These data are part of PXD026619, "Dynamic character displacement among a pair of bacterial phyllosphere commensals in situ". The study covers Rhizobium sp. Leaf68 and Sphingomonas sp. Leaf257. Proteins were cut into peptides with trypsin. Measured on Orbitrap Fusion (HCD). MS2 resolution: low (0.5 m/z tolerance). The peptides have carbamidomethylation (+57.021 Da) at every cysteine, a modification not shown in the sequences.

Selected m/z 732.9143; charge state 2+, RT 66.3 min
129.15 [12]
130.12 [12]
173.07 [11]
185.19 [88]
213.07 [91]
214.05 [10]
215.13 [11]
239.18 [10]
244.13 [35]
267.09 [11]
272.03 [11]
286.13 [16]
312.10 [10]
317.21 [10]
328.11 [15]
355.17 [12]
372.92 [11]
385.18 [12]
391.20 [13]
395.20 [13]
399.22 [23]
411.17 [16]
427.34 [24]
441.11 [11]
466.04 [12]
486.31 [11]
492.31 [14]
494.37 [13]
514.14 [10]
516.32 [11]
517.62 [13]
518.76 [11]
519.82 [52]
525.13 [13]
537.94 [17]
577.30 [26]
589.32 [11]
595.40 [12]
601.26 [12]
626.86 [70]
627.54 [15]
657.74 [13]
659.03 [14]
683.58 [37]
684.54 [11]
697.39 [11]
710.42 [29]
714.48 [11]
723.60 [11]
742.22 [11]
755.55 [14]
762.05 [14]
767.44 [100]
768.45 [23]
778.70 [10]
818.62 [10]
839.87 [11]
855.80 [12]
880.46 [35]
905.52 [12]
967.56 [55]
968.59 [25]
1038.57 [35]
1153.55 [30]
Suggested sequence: VLVDASIGYRFPK (99%)
Modifications: none | Precursor mass error: +0.3 ppm | Explained intensity: 63% | Cleavages seen: 10 of 12 | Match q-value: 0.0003 | Source protein: TonB-dependent receptor (N4G62_11875, A0ABU5LS01) | Position in protein: 731-743 | Observed mass: 1463.814 Da | Order taken from the database: Y9-R10, P12-K13
Peak identities: y1-H2O = 129.15, y1-NH3 = 130.12, a2 = 185.19, b2 = 213.07, y2 = 244.13, b3 = 312.10, y3 = 391.20, a4 = 399.22, b4 = 427.34, y9++ = 519.82, y10++ = 577.30, y11++ = 626.86, y12++ = 683.58, y5 = 710.42, b8 = 755.55, y6 = 767.44, y6 13C = 768.45, y7 = 880.46, y8 = 967.56, y8 13C = 968.59, y9 = 1038.57, y10 = 1153.55